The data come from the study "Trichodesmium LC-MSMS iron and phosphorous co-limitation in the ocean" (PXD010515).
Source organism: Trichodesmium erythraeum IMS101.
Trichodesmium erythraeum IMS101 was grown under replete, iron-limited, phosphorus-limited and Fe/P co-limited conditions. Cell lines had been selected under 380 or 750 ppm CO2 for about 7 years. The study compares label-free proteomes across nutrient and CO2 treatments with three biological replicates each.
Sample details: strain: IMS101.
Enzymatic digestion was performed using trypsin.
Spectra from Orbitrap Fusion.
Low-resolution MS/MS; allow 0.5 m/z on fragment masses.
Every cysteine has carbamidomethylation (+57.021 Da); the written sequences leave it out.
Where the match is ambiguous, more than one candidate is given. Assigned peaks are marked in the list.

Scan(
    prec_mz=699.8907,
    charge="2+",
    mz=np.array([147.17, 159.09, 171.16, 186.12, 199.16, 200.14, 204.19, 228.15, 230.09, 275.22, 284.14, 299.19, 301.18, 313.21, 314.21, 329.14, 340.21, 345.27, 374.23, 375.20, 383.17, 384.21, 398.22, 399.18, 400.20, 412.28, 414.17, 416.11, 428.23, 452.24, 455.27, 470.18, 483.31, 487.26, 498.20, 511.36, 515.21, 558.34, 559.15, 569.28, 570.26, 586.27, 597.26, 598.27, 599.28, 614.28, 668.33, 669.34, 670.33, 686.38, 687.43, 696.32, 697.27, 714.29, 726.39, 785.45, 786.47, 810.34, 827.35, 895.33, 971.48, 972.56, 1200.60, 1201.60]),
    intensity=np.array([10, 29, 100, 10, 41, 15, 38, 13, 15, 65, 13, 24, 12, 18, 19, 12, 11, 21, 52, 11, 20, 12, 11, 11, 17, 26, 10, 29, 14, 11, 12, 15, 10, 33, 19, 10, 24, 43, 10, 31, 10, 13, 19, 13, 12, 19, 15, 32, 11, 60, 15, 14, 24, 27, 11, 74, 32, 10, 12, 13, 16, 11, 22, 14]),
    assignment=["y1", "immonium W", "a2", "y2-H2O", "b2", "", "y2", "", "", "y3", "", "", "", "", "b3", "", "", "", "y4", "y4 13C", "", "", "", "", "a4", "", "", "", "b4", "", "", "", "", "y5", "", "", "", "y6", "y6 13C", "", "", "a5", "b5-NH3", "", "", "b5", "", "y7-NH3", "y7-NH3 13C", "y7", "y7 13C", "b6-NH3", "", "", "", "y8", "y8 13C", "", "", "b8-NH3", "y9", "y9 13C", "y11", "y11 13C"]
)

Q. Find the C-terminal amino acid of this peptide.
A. Lysine, symbol K.

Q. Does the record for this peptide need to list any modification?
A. Negative.

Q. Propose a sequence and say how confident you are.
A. VVDNWVQAIVAGK
Conf.: 99%

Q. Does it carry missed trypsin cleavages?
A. Missed cleavages: none.

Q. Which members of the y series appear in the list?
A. y1, y2, y3, y4, y5, y6, y7, y8, y9 and y11.

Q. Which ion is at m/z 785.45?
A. What appears at m/z 785.45 is y8, namely the last 8 residues (VQAIVAGK), charge 1+.